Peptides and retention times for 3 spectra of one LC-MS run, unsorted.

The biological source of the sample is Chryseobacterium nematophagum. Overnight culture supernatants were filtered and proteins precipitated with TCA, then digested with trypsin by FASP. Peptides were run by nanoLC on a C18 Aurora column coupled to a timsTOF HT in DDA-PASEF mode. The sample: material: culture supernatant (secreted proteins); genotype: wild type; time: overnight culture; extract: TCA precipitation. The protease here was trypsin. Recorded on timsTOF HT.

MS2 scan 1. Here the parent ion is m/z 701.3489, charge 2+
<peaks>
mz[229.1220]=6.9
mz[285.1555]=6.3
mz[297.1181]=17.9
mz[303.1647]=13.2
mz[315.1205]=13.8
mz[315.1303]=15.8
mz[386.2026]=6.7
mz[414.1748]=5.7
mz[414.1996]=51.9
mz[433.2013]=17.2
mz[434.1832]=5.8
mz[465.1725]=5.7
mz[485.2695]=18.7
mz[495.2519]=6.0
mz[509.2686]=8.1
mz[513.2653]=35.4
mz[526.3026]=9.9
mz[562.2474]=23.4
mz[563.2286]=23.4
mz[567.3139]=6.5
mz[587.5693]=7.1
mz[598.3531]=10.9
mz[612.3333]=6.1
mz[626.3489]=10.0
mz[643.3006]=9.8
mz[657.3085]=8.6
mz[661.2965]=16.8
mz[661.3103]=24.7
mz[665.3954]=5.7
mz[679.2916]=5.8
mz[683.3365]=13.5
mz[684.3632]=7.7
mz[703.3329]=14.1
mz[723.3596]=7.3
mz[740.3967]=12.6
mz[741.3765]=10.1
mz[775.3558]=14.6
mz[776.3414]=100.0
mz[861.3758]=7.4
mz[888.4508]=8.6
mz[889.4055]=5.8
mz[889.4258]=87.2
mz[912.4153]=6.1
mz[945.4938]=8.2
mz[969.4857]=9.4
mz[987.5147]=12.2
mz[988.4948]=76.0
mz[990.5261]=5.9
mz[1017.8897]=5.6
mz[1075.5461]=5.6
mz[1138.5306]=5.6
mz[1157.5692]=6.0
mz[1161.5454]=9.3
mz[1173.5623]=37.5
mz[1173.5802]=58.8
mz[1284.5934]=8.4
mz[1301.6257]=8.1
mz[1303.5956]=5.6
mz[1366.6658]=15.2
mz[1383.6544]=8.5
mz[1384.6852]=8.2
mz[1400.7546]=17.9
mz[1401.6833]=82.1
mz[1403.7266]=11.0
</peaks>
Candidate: VEGQVIN[Deamidated]VEGNDK [0.99]
Peak identities:
433.2013	y4
562.2474	y5
661.3103	y6
776.3414	y7
889.4258	y8
988.4948	y9
1173.5802	y11
229.1220	b2
414.1996	b4
513.2653	b5
626.3489	b6
741.3765	b7
969.4857	b9
643.3006	y6-H2O
1284.5934	y12-H2O
495.2519	b5-H2O
723.3596	b7-H2O
386.2026	a4
485.2695	a5
598.3531	a6
1401.6833	precursor
285.1555	int(GQV)
297.1181	int(EGQ-H2O)
315.1303	int(EGQ)
RT (min): 28.7

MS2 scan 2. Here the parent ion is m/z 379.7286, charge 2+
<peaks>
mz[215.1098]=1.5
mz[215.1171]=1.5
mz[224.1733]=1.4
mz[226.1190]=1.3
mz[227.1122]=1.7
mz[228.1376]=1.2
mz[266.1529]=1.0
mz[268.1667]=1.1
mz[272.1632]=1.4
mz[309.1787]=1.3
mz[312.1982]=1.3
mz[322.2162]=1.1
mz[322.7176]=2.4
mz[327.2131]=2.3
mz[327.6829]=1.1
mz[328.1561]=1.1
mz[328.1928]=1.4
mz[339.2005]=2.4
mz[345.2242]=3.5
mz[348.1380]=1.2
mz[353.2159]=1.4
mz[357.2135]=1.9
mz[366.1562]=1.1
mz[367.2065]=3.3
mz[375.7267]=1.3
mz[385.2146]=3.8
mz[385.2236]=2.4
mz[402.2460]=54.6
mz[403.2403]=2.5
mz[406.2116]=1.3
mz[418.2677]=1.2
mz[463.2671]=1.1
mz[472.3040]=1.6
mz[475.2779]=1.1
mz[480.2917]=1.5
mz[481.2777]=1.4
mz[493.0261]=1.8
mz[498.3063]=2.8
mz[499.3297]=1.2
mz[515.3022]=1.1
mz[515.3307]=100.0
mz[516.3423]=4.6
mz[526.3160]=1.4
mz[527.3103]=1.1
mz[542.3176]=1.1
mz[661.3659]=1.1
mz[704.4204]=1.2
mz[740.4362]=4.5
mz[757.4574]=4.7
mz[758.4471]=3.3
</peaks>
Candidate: DKLGLGR [0.99]
Peak identities:
345.2242	y3
402.2460	y4
515.3307	y5
322.2162	y6²⁺
357.2135	b3
215.1171	y2-NH3
327.2131	y3-H2O
385.2236	y4-NH3
498.3063	y5-NH3
226.1190	b2-H2O
339.2005	b3-H2O
758.4471	precursor
RT (min): 27.7

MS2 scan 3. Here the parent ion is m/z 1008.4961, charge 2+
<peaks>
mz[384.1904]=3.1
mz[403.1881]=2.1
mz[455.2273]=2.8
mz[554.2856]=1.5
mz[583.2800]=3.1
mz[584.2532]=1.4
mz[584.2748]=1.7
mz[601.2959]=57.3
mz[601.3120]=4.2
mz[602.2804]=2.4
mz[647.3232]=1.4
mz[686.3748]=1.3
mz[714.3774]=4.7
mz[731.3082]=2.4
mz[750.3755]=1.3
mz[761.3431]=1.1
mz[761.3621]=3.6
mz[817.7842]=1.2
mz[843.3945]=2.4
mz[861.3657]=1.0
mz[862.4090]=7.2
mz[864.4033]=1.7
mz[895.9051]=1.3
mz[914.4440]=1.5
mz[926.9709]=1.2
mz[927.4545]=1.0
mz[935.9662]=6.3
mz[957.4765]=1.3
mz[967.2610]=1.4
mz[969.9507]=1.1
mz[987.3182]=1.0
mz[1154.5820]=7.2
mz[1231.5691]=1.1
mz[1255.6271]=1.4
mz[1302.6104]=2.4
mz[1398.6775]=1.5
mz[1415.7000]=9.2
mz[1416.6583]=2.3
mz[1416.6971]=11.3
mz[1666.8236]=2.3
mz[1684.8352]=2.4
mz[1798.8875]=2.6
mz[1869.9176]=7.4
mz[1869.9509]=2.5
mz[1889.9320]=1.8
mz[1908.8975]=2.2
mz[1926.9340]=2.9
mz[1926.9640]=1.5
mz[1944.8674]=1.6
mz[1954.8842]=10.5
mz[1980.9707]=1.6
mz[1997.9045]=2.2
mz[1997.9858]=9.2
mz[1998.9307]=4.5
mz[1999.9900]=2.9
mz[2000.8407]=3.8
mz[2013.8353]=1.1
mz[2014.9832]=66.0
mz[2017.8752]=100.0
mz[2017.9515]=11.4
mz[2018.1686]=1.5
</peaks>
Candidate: AKTC[Carbamidomethyl]SVNTPTGNAIPTANAGA [0.99]
Peak identities:
601.2959	y7
714.3774	y8
1154.5820	y13
1255.6271	y14
647.3232	b6
761.3621	b7
862.4090	b8
1231.5691	b12
1302.6104	b13
1415.7000	b14
1684.8352	b17
1798.8875	b18
1869.9176	b19
1926.9340	b20
583.2800	y7-H2O
584.2748	y7-NH3
1398.6775	b14-NH3
1666.8236	b17-H2O
384.1904	int(PTAN)
455.2273	int(PTANA)
1416.6971	b14 M+1
RT (min): 29.8